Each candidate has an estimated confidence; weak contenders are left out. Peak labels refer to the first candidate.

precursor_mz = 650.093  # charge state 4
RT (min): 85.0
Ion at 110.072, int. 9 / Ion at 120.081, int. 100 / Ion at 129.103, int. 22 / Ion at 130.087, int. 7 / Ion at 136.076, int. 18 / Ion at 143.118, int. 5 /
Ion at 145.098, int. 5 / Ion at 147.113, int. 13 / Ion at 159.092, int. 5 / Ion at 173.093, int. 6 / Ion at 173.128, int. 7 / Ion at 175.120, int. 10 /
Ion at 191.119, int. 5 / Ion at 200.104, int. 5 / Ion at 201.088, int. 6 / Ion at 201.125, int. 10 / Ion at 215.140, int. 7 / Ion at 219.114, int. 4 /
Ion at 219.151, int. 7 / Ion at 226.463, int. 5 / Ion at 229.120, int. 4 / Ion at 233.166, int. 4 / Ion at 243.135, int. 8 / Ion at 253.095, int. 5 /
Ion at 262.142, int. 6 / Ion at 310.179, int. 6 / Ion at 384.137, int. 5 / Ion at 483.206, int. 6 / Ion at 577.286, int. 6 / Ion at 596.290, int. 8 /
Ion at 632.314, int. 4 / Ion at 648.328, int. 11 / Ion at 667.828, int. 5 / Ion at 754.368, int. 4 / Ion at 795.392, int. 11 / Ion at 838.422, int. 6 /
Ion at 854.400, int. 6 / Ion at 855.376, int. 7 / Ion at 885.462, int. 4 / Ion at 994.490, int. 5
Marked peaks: y1 = 147.11, y2 = 262.14, y5 = 577.29, y6 = 648.33, y7 = 795.39, y9 = 994.49, y1-H2O = 129.10, y1-NH3 = 130.09, int. AE-CO = 173.09, int. FA-CO = 191.12, int. AQ = 200.10, int. AE = 201.09, int. DL-CO = 201.13, int. LE-CO = 215.14, int. FA = 219.11, int. DL = 229.12, int. LE = 243.14, imm(F) = 120.08
Top hit: LKLELAQFAELEAFAQFASDLDK (prob. 90%)
PTMs: none
Molecular formula: C120H185N27O37
Theoretical neutral mass: 2596.3425 Da
Intensity explained: 63%
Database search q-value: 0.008
Order not fixed by the main ion series: L1-F14, A15-Q16, S19-L21

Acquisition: For digestion, trypsin was used. These are HCD spectra.